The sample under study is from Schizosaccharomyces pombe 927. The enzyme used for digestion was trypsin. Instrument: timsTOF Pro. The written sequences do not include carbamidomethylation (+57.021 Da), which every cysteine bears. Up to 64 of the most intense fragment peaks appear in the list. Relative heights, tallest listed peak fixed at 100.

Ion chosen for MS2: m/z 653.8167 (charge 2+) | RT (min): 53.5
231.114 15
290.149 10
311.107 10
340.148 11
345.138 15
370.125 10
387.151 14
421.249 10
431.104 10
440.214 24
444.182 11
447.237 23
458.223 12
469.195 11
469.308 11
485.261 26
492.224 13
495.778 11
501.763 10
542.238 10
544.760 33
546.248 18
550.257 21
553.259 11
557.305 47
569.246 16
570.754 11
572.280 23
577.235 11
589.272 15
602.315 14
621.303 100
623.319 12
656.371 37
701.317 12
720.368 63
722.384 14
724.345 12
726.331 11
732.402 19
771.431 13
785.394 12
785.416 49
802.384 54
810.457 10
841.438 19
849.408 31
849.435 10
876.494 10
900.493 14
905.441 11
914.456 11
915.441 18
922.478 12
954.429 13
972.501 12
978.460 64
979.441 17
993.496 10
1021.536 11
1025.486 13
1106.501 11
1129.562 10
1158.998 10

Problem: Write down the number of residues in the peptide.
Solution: Number of residues: 11.

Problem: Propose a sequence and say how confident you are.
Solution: LSQEEVADM(+15.99)IR (high)

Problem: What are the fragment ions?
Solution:
  550.257 y4
  621.303 y5 +A
  720.368 y6 +V
  849.408 y7 +E
  978.460 y8 +E
  1106.501 y9 +Q
  458.223 b4
  557.305 y5-CH4SO
  656.371 y6-CH4SO
  785.416 y7-CH4SO
  914.456 y8-CH4SO
  544.760 y9-H2O(2+)
  440.214 b4-H2O
  569.246 b5-H2O
  345.138 int SQE
  387.151 int QEE

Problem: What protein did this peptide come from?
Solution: Calmodulin (cam1, P05933), residues 118 to 128.